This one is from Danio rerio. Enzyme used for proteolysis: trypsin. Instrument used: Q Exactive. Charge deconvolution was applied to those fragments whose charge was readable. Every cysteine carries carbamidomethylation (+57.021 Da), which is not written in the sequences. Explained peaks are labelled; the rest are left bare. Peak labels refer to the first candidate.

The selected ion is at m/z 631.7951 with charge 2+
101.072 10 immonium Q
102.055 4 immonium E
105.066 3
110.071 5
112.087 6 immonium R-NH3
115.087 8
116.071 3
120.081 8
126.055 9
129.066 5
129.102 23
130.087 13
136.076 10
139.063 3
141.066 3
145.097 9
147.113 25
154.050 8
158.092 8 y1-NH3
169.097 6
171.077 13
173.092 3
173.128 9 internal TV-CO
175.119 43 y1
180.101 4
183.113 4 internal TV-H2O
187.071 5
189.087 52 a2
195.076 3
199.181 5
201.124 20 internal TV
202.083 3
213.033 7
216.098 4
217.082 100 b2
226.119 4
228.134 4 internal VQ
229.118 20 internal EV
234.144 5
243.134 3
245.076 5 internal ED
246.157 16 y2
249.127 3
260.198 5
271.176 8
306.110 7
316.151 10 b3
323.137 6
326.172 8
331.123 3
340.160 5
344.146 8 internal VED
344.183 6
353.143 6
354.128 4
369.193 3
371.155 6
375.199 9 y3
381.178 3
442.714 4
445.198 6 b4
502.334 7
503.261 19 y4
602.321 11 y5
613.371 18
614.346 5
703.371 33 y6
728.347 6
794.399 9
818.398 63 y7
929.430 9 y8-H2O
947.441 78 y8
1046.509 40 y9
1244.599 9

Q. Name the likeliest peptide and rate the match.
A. SEVEDTVQEAR
Confidence: almost certain
Runners-up: n/a

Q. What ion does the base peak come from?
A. Ion b2 is the peak at m/z 217.082: the first 2 residues (SE), charge 1+.

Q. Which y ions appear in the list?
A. y1, y2, y3, y4, y5, y6, y7, y8 and y9.

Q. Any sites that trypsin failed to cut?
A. None were missed.